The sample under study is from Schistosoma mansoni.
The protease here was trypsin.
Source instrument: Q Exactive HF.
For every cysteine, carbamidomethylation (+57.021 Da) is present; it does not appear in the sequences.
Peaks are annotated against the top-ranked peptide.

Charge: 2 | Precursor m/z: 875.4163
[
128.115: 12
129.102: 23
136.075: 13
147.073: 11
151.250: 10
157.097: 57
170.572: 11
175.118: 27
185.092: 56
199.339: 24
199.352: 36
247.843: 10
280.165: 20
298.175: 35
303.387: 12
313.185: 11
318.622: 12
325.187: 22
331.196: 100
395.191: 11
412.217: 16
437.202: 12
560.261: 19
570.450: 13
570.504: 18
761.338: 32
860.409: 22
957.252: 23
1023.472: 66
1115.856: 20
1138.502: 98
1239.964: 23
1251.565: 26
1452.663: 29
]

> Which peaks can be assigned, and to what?
331.196 (y(3) +PSK), 560.261 (y(5) +ND), 761.338 (y(7) +NS), 860.409 (y(8) +V), 1023.472 (y(9) +Y), 1138.502 (y(10) +D), 1452.663 (y(13) +NSI), 185.092 (b(2) +SP), 298.175 (b(3) +L), 412.217 (b(4) +N), 129.102 (y(1)-H2O), 313.185 (y(3)-H2O), 280.165 (b(3)-H2O), 395.191 (b(4)-NH3), 157.097 (a(2)), 325.187 (int. PLN), 136.075 (Y immonium)

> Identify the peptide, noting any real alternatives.
SPLNSIDYVNSNDPSK
Reliability: 99%
Other candidates: none found

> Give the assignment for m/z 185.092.
Identity of m/z 185.092: b(2) - the first 2 residues (SP), charge 1+.